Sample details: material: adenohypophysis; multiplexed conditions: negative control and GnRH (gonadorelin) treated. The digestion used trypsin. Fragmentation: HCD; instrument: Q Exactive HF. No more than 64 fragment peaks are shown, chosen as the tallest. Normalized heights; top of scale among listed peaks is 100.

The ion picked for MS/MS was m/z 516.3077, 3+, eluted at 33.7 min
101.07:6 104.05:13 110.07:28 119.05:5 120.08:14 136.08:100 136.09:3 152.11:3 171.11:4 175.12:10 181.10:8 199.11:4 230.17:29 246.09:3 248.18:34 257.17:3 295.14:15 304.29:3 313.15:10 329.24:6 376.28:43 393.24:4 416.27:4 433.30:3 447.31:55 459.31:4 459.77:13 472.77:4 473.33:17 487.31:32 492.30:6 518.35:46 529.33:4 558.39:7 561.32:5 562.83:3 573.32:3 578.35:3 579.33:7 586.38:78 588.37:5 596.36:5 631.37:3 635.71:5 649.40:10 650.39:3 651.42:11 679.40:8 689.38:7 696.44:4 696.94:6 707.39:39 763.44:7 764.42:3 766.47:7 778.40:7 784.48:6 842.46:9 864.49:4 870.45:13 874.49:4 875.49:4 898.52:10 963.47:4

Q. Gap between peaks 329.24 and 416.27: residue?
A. Gap of 87.03 observed, consistent with residue mass 87.03 for serine (S).

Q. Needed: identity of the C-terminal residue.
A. The residue is lysine (K).

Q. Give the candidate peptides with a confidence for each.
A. [+229.1629]-VSAVPTNMAAK[+229.1629] - 99%

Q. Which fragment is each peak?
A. 104.05 (imm(M)), 230.17 (whole tag), 295.14 (int. PTN-H2O), 313.15 (int. PTN), 329.24 (b1), 376.28 (y1), 416.27 (b2), 447.31 (y2), 459.31 (a3), 487.31 (b3), 518.35 (y3), 558.39 (a4), 586.38 (b4), 649.40 (y4), 763.44 (y5), 766.47 (b6-H2O), 784.48 (b6), 864.49 (y6), 898.52 (b7)